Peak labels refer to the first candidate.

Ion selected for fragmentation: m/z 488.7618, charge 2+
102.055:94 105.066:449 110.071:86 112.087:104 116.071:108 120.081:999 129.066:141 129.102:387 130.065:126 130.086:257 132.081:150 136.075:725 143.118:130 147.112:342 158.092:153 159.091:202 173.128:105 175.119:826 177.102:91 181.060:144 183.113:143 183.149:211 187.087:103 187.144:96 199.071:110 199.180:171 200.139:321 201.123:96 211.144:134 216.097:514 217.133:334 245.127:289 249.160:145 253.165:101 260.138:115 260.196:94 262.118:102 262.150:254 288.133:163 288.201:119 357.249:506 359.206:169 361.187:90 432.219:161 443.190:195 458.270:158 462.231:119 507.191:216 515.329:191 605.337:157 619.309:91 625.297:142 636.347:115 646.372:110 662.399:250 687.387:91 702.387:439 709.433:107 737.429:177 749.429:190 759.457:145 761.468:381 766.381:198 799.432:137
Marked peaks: immonium F 120.081; y1-H2O 129.102; y1-NH3 130.086; y1 147.112; a2 183.149; b2 211.144; y2 260.196; y3 357.249; y7^2 432.219; int. PFM(ox)D 507.191; y5 619.309; y6 766.381; y7-CH4SO 799.432
Leading candidate: LPFM(ox)DPLK - near certain
Chemical formula: C46H73N9O12S | Matched intensity: 27% | Protein: Secretoglobin family 3A member 2 (SCGB3A2, Q96PL1) | Protein positions: 43-50 | Measured neutral mass: 975.509 Da | Termini: one end was not made by the enzyme | Residues whose order the peaks leave open: M4-D5

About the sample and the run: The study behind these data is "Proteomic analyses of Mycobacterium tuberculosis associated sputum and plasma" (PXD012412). Species in the dataset: Mycobacterium tuberculosis and Homo sapiens. Sample conditions: extract: FASP tryptic digest. Proteins were subjected to digestion with trypsin. Tandem mass spectra were obtained on Q Exactive by means of HCD fragmentation.